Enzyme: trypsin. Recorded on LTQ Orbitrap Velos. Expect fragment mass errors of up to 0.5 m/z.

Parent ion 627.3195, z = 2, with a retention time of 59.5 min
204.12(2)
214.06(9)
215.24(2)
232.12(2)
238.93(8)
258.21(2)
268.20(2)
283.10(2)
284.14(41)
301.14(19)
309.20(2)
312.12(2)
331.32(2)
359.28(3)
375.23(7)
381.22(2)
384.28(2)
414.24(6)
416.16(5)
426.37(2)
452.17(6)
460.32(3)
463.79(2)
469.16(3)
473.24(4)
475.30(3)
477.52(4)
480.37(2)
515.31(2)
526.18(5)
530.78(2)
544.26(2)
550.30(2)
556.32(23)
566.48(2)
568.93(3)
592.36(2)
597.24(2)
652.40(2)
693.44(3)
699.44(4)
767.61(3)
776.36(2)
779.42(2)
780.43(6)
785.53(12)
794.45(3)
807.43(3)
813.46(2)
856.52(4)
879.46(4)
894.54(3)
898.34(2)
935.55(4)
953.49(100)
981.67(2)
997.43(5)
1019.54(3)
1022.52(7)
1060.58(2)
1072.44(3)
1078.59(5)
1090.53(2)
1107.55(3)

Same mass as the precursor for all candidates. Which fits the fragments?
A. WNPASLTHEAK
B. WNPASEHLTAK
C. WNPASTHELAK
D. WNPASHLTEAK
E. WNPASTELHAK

The answer is C.

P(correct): 0.99
What each peak is: 283.10 b2-18, 284.14 b2-17, 301.14 b2, 331.32 y3, 381.22 b3-17, 452.17 b4-17, 460.32 y4, 556.32 b5, 776.36 b7-18, 785.53 y7, 794.45 b7, 856.52 y8, 935.55 y9-18, 953.49 y9, 1019.54 b9-17, 1090.53 b10-17, 1107.55 b10